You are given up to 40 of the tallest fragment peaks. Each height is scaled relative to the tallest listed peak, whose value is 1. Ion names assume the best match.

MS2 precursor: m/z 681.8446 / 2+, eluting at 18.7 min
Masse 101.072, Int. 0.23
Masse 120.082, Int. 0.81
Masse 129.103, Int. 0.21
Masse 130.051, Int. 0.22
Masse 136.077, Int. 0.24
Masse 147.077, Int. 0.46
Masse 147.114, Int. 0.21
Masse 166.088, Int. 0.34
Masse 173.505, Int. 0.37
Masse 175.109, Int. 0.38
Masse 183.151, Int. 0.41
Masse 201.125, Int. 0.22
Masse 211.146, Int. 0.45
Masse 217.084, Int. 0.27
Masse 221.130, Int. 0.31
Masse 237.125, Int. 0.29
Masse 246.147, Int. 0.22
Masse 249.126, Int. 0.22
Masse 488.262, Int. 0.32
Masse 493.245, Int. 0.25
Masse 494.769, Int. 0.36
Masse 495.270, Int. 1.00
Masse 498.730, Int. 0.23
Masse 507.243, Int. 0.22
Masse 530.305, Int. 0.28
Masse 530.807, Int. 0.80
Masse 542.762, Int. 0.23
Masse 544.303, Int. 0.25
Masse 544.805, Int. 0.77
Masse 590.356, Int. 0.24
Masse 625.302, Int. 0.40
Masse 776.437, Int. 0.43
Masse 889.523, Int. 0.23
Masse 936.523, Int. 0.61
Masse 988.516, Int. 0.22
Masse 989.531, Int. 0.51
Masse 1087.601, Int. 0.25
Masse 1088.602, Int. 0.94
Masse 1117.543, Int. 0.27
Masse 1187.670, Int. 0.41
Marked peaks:
* 120.082 = F immonium
* 211.146 = b2+
* 183.151 = a2+
* 625.302 = y11++
* 166.088 = y1+
* 237.125 = y2+
* 101.072 = Q immonium
Peptide: IPDGKPENQFAF
Conf.: toss-up
Not ruled out: none close
Observed mass: 1361.675 Da

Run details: Sample source (organism): Saccharomyces cerevisiae. Sample conditions: method: nano C18 LC, Orbitrap Fusion DDA, label-free. The digesting enzyme was trypsin. MS2 fragmentation method: HCD.